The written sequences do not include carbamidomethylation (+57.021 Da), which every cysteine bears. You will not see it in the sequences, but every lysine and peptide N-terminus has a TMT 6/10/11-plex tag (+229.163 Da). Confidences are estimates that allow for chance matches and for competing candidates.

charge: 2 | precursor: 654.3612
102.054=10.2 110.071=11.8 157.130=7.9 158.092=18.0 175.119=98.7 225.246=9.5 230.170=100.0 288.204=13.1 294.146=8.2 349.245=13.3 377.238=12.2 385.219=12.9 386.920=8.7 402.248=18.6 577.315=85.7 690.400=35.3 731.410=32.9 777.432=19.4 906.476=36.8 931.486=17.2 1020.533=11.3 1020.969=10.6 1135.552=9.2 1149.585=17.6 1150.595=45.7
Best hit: FAEISENLR (99%)
Formula: C55[13C]4H95N14[15N]O18
Monoisotopic mass: 1306.7084 Da
Share of listed intensity explained: 81%
Bonds covered: 7 of 8
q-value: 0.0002
Source protein: Breakpoint cluster region protein (BCR, P11274)
Protein positions: 615-623
Taxon: Homo sapiens
Precursor neutral mass: 1306.708 Da
Peptide ends: one end was not made by the enzyme
Order not shown by the fragments: A2-E3
Fragment assignments: {"102.054": "immonium E", "158.092": "y_1-17", "175.119": "y_1", "230.170": "whole tag", "288.204": "y_2", "349.245": "a_1", "377.238": "b_1", "385.219": "y_3-17", "402.248": "y_3", "577.315": "b_3", "690.400": "b_4", "731.410": "y_6", "777.432": "b_5", "906.476": "b_6", "931.486": "y_8", "1020.533": "b_7"}

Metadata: Organism of origin: Homo sapiens. Experimental condition: material: lysate mix of HEK293, K-562, HepG2 cells and placenta; method: kinobeads pull-down, TMT labelled. Peptides were generated by digestion with trypsin.